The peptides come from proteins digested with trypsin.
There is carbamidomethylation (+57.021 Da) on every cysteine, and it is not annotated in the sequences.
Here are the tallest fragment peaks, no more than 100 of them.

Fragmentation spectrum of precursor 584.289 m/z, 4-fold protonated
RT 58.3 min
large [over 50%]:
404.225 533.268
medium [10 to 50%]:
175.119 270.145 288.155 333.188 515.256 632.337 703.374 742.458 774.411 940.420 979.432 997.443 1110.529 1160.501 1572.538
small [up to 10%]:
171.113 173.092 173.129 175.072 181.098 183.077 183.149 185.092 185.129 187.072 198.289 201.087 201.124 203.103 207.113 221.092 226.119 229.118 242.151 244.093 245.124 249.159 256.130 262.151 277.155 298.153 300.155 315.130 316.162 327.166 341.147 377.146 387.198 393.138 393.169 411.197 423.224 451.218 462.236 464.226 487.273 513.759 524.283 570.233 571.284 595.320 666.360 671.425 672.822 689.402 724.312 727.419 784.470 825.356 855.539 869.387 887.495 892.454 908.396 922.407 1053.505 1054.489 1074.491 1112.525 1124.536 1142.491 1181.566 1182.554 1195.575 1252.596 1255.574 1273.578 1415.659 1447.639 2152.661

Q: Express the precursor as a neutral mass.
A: 2333.127 Da; that is (m/z − 1.00728) times 4.

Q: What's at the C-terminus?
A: The residue is arginine (R).

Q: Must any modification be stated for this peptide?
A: No, there is none to report.

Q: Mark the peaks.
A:
- y1, 175.119
- y2, 262.151
- y3, 333.188
- y4, 404.225
- y5, 533.268
- y6, 632.337
- y7, 703.374
- y8, 774.411
- y9, 887.495
- b2, 175.072
- b3, 288.155
- b4, 451.218
- y2-NH3, 245.124
- y3-NH3, 316.162
- y4-NH3, 387.198
- y5-H2O, 515.256
- b3-H2O, 270.145
- a4, 423.224
- int AV, 171.113
- int TA, 173.092
- int SL-CO, 173.129
- int EA-H2O, 183.077
- int TT-H2O, 185.092
- int AI, 185.129
- int EA, 201.087
- int SL, 201.124
- int TT, 203.103
- int YG, 221.092
- int VE, 229.118
- int AAV, 242.151
- int LY-CO, 249.159
- int GPT, 256.130
- int LY, 277.155
- int AVE, 300.155
- int AHTT, 411.197

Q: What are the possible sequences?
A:
* SSLYGPTEMAHTTAIAAVEAASR (confidence 0.99)

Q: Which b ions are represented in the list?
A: b2, b3 and b4.

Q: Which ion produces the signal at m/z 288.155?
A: You are looking at b3 at m/z 288.155, which corresponds to the first 3 residues (SSL), charge 1+.